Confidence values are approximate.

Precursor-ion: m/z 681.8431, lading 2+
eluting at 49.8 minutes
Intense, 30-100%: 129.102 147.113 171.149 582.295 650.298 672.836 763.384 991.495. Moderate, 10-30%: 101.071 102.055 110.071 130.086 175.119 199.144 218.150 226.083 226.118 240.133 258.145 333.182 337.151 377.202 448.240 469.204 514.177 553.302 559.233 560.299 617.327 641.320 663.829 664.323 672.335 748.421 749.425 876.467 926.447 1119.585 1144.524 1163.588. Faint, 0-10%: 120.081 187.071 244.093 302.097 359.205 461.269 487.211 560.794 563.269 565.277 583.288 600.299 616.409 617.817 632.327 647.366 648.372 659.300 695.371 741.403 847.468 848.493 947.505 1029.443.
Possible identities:
#1 ENKDLISDATEK (secure)
Mods: none
Elemental formula: C56H95N15O24
Matched intensity: 55%
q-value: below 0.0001
Taxon: Homo sapiens
Observed mass: 1361.672 Da
Residues whose order the peaks leave open: E1-N2, T10-E11
Ions assigned: y1-H2O (129.102); p-H2O^2 (672.836); y6 (650.298); y9 (991.495); y1 (147.113); y7 (763.384); b5-H2O (582.295); y8 (876.467); b4-H2O (469.204); a1 (102.055); y4 (448.240); y10^2 (560.299); y1-NH3 (130.086); y3 (377.202); b2-H2O (226.083); y2-H2O (258.145); y10 (1119.585); y5 (563.269); b5 (600.299); b4 (487.211); DA internal (187.071); b2 (244.093); b6-H2O (695.371)

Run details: Organisms in this study: Homo sapiens and Mus musculus. Proteins were cut into peptides with trypsin. Instrument = Q Exactive.